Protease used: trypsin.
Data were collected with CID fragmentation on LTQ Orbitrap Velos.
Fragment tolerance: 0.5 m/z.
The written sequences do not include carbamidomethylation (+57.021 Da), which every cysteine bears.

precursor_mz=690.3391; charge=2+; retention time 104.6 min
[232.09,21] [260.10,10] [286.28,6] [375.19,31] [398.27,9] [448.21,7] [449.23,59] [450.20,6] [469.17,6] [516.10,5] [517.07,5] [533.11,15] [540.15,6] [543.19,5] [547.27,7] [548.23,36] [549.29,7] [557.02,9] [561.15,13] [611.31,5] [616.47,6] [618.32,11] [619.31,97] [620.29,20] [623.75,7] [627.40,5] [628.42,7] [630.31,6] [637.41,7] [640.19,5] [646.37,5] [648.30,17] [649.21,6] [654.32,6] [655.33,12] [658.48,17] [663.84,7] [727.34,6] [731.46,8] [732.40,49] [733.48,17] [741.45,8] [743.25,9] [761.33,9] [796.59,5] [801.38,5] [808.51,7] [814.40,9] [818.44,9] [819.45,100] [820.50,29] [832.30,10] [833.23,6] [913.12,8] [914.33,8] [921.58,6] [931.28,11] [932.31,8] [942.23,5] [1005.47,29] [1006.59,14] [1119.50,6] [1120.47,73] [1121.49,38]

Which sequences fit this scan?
{"CVDWSIAVYTR(+10.01)": 0.99}

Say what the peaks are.
m/z 819.45: y7
m/z 619.31: y5
m/z 1120.47: y9
m/z 449.23: y3
m/z 732.40: y6
m/z 1121.49: y9 iso1
m/z 548.23: y4
m/z 375.19: b3
m/z 820.50: y7 iso1
m/z 1005.47: y8
m/z 232.09: a2
m/z 620.29: y5 iso1
m/z 733.48: y6 iso1
m/z 648.30: b5
m/z 533.11: a4
m/z 1006.59: y8 iso1
m/z 561.15: b4
m/z 931.28: b8
m/z 260.10: b2
m/z 832.30: b7
m/z 761.33: b6
m/z 743.25: b6-18
m/z 814.40: b7-18
m/z 932.31: b8 iso1
m/z 549.29: y4 iso1
m/z 630.31: b5-18
m/z 649.21: b5 iso1
m/z 450.20: y3 iso1
m/z 286.28: y2
m/z 833.23: b7 iso1
m/z 543.19: b4-18
m/z 801.38: y7-18

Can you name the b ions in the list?
b2, b3, b4, b5, b6, b7 and b8.

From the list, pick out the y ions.
y2, y3, y4, y5, y6, y7, y8 and y9.

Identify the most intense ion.
Peak at m/z 819.45, assigned y7: the last 7 residues (SIAVYTR), charge 1+.